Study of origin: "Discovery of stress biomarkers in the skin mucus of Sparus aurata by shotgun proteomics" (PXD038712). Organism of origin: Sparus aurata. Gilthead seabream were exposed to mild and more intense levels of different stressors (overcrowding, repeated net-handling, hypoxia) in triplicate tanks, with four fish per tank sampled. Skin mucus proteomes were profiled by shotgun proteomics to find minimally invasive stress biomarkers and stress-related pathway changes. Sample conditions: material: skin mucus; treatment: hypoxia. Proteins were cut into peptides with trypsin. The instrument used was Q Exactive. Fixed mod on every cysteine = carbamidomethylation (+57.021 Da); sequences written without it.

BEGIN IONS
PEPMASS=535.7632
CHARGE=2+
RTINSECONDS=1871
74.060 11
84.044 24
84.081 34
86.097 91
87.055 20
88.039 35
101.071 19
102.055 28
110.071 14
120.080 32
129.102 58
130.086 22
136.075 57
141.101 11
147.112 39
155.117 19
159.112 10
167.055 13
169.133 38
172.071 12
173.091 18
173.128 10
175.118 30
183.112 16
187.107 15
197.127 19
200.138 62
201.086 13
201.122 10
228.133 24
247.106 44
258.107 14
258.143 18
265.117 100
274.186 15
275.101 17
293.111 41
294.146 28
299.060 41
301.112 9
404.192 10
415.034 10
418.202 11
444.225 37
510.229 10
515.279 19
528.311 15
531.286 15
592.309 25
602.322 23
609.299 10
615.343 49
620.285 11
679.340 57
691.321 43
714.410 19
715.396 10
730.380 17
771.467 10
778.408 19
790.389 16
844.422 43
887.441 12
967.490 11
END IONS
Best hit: EYVSGLQM(+15.99)K
Estimated confidence: 0.99
Formula: C46H75N11O16S
Monoisotopic mass: 1069.5114 Da
Precursor error: +0.4 ppm
Intensity explained: 47%
Bonds covered: 5 of 8
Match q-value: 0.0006
Protein match: Periplakin (PPL, A0A671V0I1)
Residues: 185-193
Species: Sparus aurata
Measured neutral mass: 1069.512 Da
Explained peaks: 84.044 [immonium E-18], 84.081 [immonium K-17], 86.097 [immonium L/I], 101.071 [immonium Q], 102.055 [a1], 129.102 [y1-18], 130.086 [y1-17], 136.075 [immonium Y], 147.112 [y1], 258.143 [internal-SGL], 265.117 [a2], 275.101 [b2-18], 293.111 [b2], 294.146 [y2], 404.192 [y3-18], 528.311 [y5-64], 592.309 [y5], 615.343 [y6-64], 679.340 [y6], 714.410 [y7-64], 778.408 [y7]